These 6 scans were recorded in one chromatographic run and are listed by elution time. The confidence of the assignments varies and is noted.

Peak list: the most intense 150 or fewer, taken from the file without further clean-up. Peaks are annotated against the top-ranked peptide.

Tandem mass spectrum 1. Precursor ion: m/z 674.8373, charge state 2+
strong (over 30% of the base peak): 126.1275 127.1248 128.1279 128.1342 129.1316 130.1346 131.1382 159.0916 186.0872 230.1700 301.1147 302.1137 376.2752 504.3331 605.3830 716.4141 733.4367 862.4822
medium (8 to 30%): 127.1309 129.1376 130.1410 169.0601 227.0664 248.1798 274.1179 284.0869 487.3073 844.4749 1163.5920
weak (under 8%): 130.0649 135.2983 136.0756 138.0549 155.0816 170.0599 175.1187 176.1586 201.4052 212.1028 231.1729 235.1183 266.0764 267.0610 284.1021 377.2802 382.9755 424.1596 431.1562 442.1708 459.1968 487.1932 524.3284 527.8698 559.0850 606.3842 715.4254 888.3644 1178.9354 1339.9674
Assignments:
mz,ion
376.2752,y1
504.3331,y2
605.3830,y3
733.4367,y4
862.4822,y5
1163.5920,y7
186.0872,b2
301.1147,b3
487.1932,b4
487.3073,y2-NH3
715.4254,y4-H2O
716.4141,y4-NH3
844.4749,y5-H2O
169.0601,b2-NH3
284.0869,b3-NH3
459.1968,a4
274.1179,internal-DW-CO
302.1137,internal-DW
431.1562,internal-DWE
159.0916,Imm-W
230.1700,whole tag
126.1275,reporter ion
127.1248,reporter ion
127.1309,reporter ion
128.1279,reporter ion
128.1342,reporter ion
129.1316,reporter ion
129.1376,reporter ion
130.1346,reporter ion
130.1410,reporter ion
131.1382,reporter ion
231.1729,whole tag M+1
377.2802,y1 M+1
606.3842,y3 M+1
Match: GQDWEQTQK[+229.1629]
How sure: 99%

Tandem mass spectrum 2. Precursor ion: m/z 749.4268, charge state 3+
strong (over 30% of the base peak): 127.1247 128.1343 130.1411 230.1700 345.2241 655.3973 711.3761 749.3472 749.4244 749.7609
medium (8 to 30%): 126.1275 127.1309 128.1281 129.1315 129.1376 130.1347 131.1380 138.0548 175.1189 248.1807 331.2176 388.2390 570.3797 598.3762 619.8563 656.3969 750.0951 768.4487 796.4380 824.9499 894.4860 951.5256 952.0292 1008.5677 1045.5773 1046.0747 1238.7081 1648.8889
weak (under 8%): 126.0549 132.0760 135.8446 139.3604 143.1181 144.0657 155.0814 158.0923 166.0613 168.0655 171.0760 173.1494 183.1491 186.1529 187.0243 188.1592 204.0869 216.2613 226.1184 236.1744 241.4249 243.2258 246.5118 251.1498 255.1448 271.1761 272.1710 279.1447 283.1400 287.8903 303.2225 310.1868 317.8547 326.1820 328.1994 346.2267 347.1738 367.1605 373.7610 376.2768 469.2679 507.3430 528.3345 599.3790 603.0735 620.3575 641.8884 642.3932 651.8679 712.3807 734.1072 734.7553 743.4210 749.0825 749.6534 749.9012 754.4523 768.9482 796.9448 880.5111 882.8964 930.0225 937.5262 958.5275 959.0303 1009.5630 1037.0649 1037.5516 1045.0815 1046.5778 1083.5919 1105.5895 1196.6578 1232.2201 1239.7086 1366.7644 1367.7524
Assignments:
mz,ion
175.1189,y1
345.2241,y3
711.3761,y7
1238.7081,y10
619.8563,y10++
1366.7644,y12
796.4380,y14++
1648.8889,y15
824.9499,y15++
930.0225,y17++
958.5275,y18++
331.2176,b1
388.2390,b2
598.3762,b4
655.3973,b5
880.5111,b7
937.5262,b8
1008.5677,b9
768.4487,b12++
951.5256,b16++
158.0923,y1-NH3
271.1761,y2-NH3
328.1994,y3-NH3
303.2225,a1
570.3797,a4
743.4210,p-H2O+++
749.4244,p+++
155.0814,internal-GP
171.0760,internal-P[+15.9949]G
226.1184,internal-PQ
283.1400,internal-GPQ
367.1605,internal-PGPD
528.3345,internal-P[+15.9949]GK[+229.1629]
230.1700,whole tag
126.1275,reporter ion
127.1247,reporter ion
127.1309,reporter ion
128.1281,reporter ion
128.1343,reporter ion
129.1315,reporter ion
129.1376,reporter ion
130.1347,reporter ion
130.1411,reporter ion
131.1380,reporter ion
346.2267,y3 M+1
599.3790,b4 M+1
620.3575,y10++ M+1
656.3969,b5 M+1
712.3807,y7 M+1
749.7609,p+++ M+1
750.0951,p+++ M+2
768.9482,b12++ M+1
796.9448,y14++ M+1
952.0292,b16++ M+1
959.0303,y18++ M+1
1009.5630,b9 M+1
1239.7086,y10 M+1
Match: [+229.1629]-TGPIGPQGAP[+15.9949]GK[+229.1629]PGPDGLR
How sure: 75%
Other possibilities: anything else, 25%

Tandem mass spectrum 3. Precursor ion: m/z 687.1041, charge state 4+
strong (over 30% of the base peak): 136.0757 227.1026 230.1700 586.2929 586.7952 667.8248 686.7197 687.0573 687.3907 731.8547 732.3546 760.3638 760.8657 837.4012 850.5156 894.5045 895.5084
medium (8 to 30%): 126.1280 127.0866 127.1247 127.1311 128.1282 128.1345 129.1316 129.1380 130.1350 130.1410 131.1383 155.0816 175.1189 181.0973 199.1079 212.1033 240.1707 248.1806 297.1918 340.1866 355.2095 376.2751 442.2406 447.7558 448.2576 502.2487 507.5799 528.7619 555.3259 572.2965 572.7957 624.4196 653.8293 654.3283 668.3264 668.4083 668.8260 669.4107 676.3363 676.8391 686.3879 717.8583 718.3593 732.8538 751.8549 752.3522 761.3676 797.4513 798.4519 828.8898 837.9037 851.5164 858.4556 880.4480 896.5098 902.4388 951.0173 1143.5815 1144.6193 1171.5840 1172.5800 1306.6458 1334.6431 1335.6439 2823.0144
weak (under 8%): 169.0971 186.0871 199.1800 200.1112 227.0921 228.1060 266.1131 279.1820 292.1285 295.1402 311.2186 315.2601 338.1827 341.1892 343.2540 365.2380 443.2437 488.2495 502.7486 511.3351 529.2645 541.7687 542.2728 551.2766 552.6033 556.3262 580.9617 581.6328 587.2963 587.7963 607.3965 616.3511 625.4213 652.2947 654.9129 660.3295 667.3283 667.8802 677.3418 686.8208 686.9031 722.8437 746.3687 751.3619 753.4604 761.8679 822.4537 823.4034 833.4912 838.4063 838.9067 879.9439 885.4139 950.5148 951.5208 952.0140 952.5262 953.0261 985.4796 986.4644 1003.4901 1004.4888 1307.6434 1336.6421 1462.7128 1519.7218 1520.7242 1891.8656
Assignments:
mz,ion
175.1189,y1
902.4388,b5
1003.4901,b6
502.2487,b6++
1171.5840,b8
586.2929,b8++
1334.6431,b9
667.8248,b9++
1462.7128,b10
731.8547,b10++
1519.7218,b11
760.3638,b11++
837.4012,b13++
355.2095,y3-CH4SO
442.2406,y4-CH4SO
555.3259,y5-CH4SO
668.4083,y6-CH4SO
797.4513,y7-CH4SO
894.5045,y8-CH4SO
885.4139,b5-NH3
985.4796,b6-H2O
986.4644,b6-NH3
541.7687,b7-H2O++
722.8437,b10-H2O++
751.3619,b11-H2O++
751.8549,b11-NH3++
828.8898,b13-NH3++
1143.5815,a8
1306.6458,a9
212.1033,internal-GPG
340.1866,internal-IPE
136.0757,Imm-Y
230.1700,whole tag
126.1280,reporter ion
127.1247,reporter ion
127.1311,reporter ion
128.1282,reporter ion
128.1345,reporter ion
129.1316,reporter ion
129.1380,reporter ion
130.1350,reporter ion
130.1410,reporter ion
131.1383,reporter ion
341.1892,internal-IPE M+1
443.2437,y4-CH4SO M+1
502.7486,b6++ M+1
542.2728,b7-H2O++ M+1
556.3262,y5-CH4SO M+1
586.7952,b8++ M+1
587.2963,b8++ M+2
587.7963,b8++ M+3
668.3264,b9++ M+1
668.8260,b9++ M+2
669.4107,y6-CH4SO M+1
732.3546,b10++ M+1
732.8538,b10++ M+2
752.3522,b11-NH3++ M+1
760.8657,b11++ M+1
761.3676,b11++ M+2
761.8679,b11++ M+3
798.4519,y7-CH4SO M+1
837.9037,b13++ M+1
838.4063,b13++ M+2
838.9067,b13++ M+3
895.5084,y8-CH4SO M+1
896.5098,y8-CH4SO M+2
1004.4888,b6 M+1
1172.5800,b8 M+1
1307.6434,a9 M+1
1335.6439,b9 M+1
1336.6421,b9 M+2
1520.7242,b11 M+1
Match: [+229.1629]-EREEETPAYQGPGIPELLSPM[+15.9949]R as its M+1 isotope
How sure: 70%
Other possibilities: anything else, 30%

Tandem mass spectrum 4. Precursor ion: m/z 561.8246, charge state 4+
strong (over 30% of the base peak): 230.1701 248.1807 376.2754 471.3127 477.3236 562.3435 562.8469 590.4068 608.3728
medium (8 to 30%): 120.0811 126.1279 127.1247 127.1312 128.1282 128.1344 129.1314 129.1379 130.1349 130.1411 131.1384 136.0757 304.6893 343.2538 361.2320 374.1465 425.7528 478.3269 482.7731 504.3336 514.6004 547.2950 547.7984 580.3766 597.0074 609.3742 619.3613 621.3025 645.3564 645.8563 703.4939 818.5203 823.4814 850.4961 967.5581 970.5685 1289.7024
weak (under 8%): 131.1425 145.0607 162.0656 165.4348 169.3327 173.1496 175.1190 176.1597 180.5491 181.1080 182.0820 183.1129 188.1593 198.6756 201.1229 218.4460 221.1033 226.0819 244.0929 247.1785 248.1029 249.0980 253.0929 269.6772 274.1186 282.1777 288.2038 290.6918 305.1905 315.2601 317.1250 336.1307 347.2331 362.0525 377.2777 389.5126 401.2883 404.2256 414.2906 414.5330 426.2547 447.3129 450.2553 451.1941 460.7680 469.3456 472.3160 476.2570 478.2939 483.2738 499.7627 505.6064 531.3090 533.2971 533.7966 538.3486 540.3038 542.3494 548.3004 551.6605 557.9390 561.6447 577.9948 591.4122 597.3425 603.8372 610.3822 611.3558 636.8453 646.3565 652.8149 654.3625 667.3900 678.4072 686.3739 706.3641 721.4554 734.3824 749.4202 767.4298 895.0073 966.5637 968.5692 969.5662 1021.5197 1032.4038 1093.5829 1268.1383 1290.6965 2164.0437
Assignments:
mz,ion
376.2754,y1
477.3236,y2
590.4068,y3
703.4939,y4
818.5203,y5
478.2939,y6++
343.2538,b1
471.3127,b2
608.3728,b3
304.6893,b3++
721.4554,b4
361.2320,b4++
850.4961,b5
425.7528,b5++
482.7731,b6++
1093.5829,b7
547.2950,b7++
603.8372,b8++
1289.7024,b9
645.3564,b9++
476.2570,b10+++
514.6004,b11+++
636.8453,b9-NH3++
315.2601,a1
580.3766,a3
221.1033,internal-T[-18.0106]H
226.0819,internal-EN-H2O
244.0929,internal-EN
253.0929,internal-HD
336.1307,internal-T[-18.0106]HD
230.1701,whole tag
126.1279,reporter ion
127.1247,reporter ion
127.1312,reporter ion
128.1282,reporter ion
128.1344,reporter ion
129.1314,reporter ion
129.1379,reporter ion
130.1349,reporter ion
130.1411,reporter ion
131.1384,reporter ion
131.1425,reporter ion
305.1905,b3++ M+1
377.2777,y1 M+1
426.2547,b5++ M+1
472.3160,b2 M+1
478.3269,y2 M+1
483.2738,b6++ M+1
547.7984,b7++ M+1
548.3004,b7++ M+2
591.4122,y3 M+1
609.3742,b3 M+1
610.3822,b3 M+2
645.8563,b9++ M+1
646.3565,b9++ M+2
1290.6965,b9 M+1
Match: [+229.1629]-LQHLENELT[-18.0106]HDIITK[+229.1629]
How sure: 90%

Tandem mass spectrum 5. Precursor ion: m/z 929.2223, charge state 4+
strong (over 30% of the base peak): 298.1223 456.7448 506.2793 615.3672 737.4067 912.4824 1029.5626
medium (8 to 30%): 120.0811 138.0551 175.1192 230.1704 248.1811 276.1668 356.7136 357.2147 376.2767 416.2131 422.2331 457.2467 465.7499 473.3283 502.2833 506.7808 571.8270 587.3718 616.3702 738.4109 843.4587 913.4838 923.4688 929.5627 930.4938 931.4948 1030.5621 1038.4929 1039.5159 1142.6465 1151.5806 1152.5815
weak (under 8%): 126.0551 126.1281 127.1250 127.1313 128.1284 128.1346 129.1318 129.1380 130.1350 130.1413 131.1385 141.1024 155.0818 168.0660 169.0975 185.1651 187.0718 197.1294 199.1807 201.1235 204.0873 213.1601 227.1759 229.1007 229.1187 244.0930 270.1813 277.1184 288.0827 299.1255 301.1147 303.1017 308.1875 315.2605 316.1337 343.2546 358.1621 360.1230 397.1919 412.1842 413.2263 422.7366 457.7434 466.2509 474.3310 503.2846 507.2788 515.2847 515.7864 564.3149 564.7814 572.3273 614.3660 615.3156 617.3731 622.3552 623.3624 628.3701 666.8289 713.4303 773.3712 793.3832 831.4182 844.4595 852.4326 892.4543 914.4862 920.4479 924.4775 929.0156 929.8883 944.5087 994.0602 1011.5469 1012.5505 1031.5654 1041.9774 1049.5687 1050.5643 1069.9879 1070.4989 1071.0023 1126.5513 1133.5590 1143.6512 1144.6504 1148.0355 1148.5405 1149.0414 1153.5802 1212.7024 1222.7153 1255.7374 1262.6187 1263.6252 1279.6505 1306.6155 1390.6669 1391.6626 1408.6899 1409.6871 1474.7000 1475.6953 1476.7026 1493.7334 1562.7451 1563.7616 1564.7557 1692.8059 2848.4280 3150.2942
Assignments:
mz,ion
175.1192,y1
276.1668,y2
413.2263,y3
623.3624,y5
737.4067,y7
852.4326,y8
923.4688,y9
1038.4929,y10
1151.5806,y11
1279.6505,y12
1408.6899,y13
502.2833,b3
615.3672,b4
843.4587,b6
1029.5626,b8
1142.6465,b9
1255.7374,b10
1262.6187,y12-NH3
1390.6669,y13-H2O
912.4824,b7-H2O
1011.5469,b8-H2O
587.3718,a4
155.0818,internal-GP
185.1651,internal-VI-CO
187.0718,internal-AD
199.1807,internal-II-CO
201.1235,internal-LD-CO
213.1601,internal-VI
227.1759,internal-II
229.1007,internal-PM
229.1187,internal-LD
244.0930,internal-GAD
270.1813,internal-IVG
277.1184,internal-FE
298.1223,internal-PMS-H2O
301.1147,internal-GGAD
316.1337,internal-PMS
120.0811,Imm-F
230.1704,whole tag
126.1281,reporter ion
127.1250,reporter ion
127.1313,reporter ion
128.1284,reporter ion
128.1346,reporter ion
129.1318,reporter ion
129.1380,reporter ion
130.1350,reporter ion
130.1413,reporter ion
131.1385,reporter ion
299.1255,internal-PMS-H2O M+1
503.2846,b3 M+1
616.3702,b4 M+1
617.3731,b4 M+2
738.4109,y7 M+1
844.4595,b6 M+1
913.4838,b7-H2O M+1
914.4862,b7-H2O M+2
924.4775,y9 M+1
1012.5505,b8-H2O M+1
1030.5621,b8 M+1
1031.5654,b8 M+2
1143.6512,b9 M+1
1144.6504,b9 M+2
1152.5815,y11 M+1
1153.5802,y11 M+2
1263.6252,y12-NH3 M+1
1391.6626,y13-H2O M+1
1409.6871,y13 M+1
Match: [+229.1629]-ASNLPMSVIIVGVGGADFEAM[+15.9949]EQLDADGGPLHTR as its M+1 isotope
How sure: 99%

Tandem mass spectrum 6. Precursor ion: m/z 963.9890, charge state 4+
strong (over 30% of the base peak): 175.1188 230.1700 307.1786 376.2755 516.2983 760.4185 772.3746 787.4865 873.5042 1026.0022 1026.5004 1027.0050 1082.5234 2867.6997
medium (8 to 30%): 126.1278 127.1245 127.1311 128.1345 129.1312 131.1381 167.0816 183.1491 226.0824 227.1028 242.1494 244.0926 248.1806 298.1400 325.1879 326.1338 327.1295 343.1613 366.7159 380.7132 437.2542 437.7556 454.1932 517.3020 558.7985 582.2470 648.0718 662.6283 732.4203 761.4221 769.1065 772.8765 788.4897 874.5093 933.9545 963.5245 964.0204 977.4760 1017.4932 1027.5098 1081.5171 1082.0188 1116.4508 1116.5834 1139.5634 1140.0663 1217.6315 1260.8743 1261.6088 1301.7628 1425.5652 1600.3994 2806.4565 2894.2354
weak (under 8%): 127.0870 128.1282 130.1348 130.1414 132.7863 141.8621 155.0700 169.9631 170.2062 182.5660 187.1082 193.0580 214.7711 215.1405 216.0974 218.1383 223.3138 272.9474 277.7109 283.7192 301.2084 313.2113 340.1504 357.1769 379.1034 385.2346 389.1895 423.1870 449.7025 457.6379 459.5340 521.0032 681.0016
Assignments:
mz,ion
175.1188,y1
933.9545,y15++
977.4760,y16++
1026.0022,y17++
1139.5634,y19++
301.2084,b1
516.2983,b3
760.4185,b5
873.5042,b6
1116.5834,b8
1217.6315,b9
313.2113,y2-H2O
1017.4932,y17-NH3++
1081.5171,y18-NH3++
732.4203,a5
325.1879,internal-VQP
343.1613,internal-QDV
357.1769,internal-LNE
230.1700,whole tag
126.1278,reporter ion
127.1245,reporter ion
127.1311,reporter ion
128.1282,reporter ion
128.1345,reporter ion
129.1312,reporter ion
130.1348,reporter ion
130.1414,reporter ion
131.1381,reporter ion
517.3020,b3 M+1
761.4221,b5 M+1
874.5093,b6 M+1
1026.5004,y17++ M+1
1027.0050,y17++ M+2
1027.5098,y17++ M+3
1082.0188,y18-NH3++ M+1
1082.5234,y18-NH3++ M+2
1140.0663,y19++ M+1
Match: [+229.1629]-ATNPFLNETLQDVQPSPINPFSAFFEEQERR as its M+2 isotope
How sure: 90%

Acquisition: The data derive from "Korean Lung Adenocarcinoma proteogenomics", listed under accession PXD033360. Organism: Homo sapiens. The digesting enzyme was trypsin. Instrument: Q Exactive; fragmentation: HCD.